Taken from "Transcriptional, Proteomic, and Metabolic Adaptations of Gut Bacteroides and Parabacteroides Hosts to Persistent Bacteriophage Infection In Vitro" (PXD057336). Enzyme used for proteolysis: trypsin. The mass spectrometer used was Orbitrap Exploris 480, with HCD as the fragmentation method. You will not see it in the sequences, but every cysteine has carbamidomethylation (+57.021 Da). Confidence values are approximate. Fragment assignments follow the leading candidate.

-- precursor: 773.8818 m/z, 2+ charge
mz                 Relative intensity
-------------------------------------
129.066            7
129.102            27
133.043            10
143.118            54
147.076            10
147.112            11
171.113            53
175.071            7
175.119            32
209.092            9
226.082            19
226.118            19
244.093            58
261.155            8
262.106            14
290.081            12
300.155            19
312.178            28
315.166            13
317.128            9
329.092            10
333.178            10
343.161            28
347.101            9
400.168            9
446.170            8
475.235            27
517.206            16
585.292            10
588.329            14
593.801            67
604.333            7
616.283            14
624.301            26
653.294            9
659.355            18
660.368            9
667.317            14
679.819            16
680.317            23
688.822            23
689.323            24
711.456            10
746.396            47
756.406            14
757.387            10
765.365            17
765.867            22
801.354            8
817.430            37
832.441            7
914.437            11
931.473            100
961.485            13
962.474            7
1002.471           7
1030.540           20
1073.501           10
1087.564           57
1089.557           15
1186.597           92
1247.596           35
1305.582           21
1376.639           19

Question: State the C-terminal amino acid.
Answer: It is arginine (R).

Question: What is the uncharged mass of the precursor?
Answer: 1545.749 Da; that is (m/z − 1.00728) times 2.

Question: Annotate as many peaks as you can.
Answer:
133.043 immonium C(cam)
143.118 a2
171.113 b2
175.119 y1
290.081 internal-EC
300.155 b3
312.178 y2
317.128 internal-CGV
329.092 internal-ECG-18
347.101 internal-ECG
446.170 internal-VECG
517.206 b5
588.329 y4
624.301 y11^2
679.819 y12-18^2
680.317 y12-18^2 M+1
688.822 y12^2
689.323 y12^2 M+1
746.396 y6
765.365 prec-17^2
765.867 prec-17^2 M+1
801.354 b8
817.430 y7
931.473 y8
1030.540 y9
1087.564 y10
1247.596 y11
1376.639 y12

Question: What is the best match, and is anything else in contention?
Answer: AVECGVNASALYHR (highly likely)

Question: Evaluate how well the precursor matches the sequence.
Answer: Using the theoretical m/z of 773.8752, one obtains an error of +8.6 ppm.